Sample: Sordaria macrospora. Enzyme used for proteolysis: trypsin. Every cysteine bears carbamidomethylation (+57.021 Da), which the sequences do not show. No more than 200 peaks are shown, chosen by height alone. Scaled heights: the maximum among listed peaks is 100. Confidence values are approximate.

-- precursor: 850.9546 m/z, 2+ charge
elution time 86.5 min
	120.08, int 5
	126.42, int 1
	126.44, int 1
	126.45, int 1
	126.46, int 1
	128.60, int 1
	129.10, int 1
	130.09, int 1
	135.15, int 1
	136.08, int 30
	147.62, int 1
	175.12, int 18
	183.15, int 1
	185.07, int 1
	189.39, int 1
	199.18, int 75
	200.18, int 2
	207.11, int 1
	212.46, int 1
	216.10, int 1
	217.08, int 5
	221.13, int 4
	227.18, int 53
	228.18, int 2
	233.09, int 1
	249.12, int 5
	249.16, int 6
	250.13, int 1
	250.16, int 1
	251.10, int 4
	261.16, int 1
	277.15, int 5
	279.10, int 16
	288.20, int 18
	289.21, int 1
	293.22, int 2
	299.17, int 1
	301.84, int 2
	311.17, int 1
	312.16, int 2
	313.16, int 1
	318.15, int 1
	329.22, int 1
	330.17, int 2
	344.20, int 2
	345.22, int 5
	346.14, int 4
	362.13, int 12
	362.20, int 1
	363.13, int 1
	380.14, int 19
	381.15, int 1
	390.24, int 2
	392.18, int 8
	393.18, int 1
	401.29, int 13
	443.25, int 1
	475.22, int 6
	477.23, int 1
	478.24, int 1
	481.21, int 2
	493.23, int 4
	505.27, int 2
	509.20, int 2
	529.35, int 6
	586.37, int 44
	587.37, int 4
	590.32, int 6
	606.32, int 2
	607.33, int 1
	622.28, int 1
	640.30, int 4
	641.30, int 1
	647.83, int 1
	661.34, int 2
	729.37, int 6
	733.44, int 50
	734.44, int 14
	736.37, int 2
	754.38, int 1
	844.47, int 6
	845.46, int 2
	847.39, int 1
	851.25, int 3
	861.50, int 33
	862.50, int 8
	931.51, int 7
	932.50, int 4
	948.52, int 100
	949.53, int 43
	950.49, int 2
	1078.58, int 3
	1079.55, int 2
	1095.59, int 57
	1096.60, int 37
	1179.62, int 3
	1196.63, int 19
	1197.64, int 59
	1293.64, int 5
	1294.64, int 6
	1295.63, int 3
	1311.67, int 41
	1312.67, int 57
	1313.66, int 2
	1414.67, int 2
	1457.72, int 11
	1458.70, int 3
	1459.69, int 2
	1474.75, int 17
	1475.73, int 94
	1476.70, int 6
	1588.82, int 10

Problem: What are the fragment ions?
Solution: 948.52 y8, 199.18 a2, 1312.67 y11 isotope, 1095.59 y9, 227.18 b2, 733.44 y6, 586.37 y5, 949.53 y8 isotope, 1311.67 y11, 1096.60 y9 isotope, 861.50 y7, 136.08 Y immonium, 1196.63 y10, 380.14 int YDT, 175.12 y1, 288.20 y2, 1474.75 y12, 279.10 int YD, 734.44 y6 isotope, 401.29 y3, 362.13 int YDT-H2O, 1457.72 y12-NH3, 862.50 y7 isotope, 392.18 int LYD, 931.51 y8-NH3, 249.16 int LY-CO, 529.35 y4, 1294.64 y11-NH3, 590.32 y10-NH3 2+, 844.47 y7-NH3, 217.08 int DT, 277.15 int LY, 249.12 int TF, 221.13 int TF-CO, 251.10 int YD-CO, 493.23 int LYDT, 587.37 y5 isotope, 1179.62 y10-NH3, 200.18 a2 isotope, 390.24 b3, 505.27 b4, 228.18 b2 isotope, 289.21 y2 isotope, 299.17 int GQI, 216.10 int SQ, 393.18 int LYD isotope, 250.13 int TF isotope, 381.15 int YDT isotope, 250.16 int LY-CO isotope

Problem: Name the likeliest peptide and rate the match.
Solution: ILYDTFSQFGQILR
Probability: 99%

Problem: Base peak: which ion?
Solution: m/z 948.52 is due to y8, that is, the last 8 residues (SQFGQILR), charge 1+.

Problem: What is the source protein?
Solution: RRM domain-containing protein (SMACR_04409, A0A8S8ZLA8), residues 114 to 127.

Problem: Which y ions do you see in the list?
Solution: y1, y2, y3, y4, y5, y6, y7, y8, y9, y10, y11 and y12.

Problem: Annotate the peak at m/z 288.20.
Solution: The m/z 288.20 peak is y2, meaning the last 2 residues (LR), charge 1+.